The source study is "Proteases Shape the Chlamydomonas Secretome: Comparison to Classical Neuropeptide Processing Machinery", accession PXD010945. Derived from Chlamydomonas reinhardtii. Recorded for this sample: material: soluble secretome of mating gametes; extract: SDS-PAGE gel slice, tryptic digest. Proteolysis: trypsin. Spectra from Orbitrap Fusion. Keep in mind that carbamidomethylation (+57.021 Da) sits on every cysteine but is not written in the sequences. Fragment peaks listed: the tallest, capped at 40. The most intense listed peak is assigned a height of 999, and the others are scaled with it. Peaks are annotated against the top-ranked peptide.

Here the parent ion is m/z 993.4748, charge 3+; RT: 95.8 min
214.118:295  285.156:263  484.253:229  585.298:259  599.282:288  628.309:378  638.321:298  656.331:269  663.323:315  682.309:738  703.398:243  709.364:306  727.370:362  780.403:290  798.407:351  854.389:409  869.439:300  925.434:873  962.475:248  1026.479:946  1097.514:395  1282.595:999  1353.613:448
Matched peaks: b3 (214.118), b4 (285.156), b6 (484.253), b7 (585.298), b8-H2O (638.321), b8 (656.331), y6 (682.309), b9-H2O (709.364), b9 (727.370), b10-H2O (780.403), b10 (798.407), y8 (854.389), b11 (869.439), y9 (925.434), y10-CH4SO (962.475), y10 (1026.479), y11 (1097.514), y13 (1282.595), y14 (1353.613)
Putative peptide: AAAAQATAAAAGAQEAASAAAGQATATATDAM(ox)TK
Conf.: 90%
Modified residues: oxidation on M32
Intensity explained: 87%
Backbone bonds with an ion: 15 of 33
Taxon: Chlamydomonas reinhardtii
Neutral mass: 2977.403 Da